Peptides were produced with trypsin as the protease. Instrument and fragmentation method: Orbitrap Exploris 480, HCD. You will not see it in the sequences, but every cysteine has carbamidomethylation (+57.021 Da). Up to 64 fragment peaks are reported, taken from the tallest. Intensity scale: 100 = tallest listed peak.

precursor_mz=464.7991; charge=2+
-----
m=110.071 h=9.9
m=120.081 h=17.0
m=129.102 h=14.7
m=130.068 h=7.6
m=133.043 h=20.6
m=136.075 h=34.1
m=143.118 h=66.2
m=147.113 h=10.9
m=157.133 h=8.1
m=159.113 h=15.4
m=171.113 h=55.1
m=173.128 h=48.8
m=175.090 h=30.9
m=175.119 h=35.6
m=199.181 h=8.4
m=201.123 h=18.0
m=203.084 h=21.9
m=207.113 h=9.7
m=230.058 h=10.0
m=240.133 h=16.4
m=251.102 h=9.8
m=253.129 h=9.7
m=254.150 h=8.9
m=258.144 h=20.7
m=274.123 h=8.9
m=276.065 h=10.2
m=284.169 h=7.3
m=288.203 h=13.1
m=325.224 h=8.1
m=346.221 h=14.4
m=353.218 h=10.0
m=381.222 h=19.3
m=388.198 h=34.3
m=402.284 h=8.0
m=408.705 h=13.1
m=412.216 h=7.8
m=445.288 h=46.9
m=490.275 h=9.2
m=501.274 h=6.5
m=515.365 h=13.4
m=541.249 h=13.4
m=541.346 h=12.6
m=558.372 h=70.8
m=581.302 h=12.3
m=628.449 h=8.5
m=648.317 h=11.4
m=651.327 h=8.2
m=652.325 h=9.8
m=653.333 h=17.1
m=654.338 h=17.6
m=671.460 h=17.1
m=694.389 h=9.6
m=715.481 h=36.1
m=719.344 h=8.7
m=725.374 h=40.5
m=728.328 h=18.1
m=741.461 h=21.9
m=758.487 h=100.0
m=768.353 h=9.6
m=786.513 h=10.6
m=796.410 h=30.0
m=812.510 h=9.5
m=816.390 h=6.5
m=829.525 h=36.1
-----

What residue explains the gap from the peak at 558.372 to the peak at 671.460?
The two peaks differ by 113.088; this matches leucine or isoleucine (L/I), residue mass 113.084.

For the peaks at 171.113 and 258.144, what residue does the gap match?
Measured gap 87.031 versus residue mass 87.032: a match to serine (S).

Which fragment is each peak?
143.118: a2, 171.113: b2, 173.128: int(SL-CO), 175.119: y1, 201.123: int(SL), 240.133: b3-H2O, 258.144: b3, 346.221: y2, 353.218: b4-H2O, 445.288: y3, 541.346: y4-NH3, 558.372: y4, 671.460: y5, 741.461: y6-NH3, 758.487: y6, 829.525: y7

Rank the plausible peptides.
1. VASLLVK[+43.0058]R (confidence 90%)

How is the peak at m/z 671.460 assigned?
For m/z 671.460, the assignment is y5: the last 5 residues (LLVKR), charge 1+.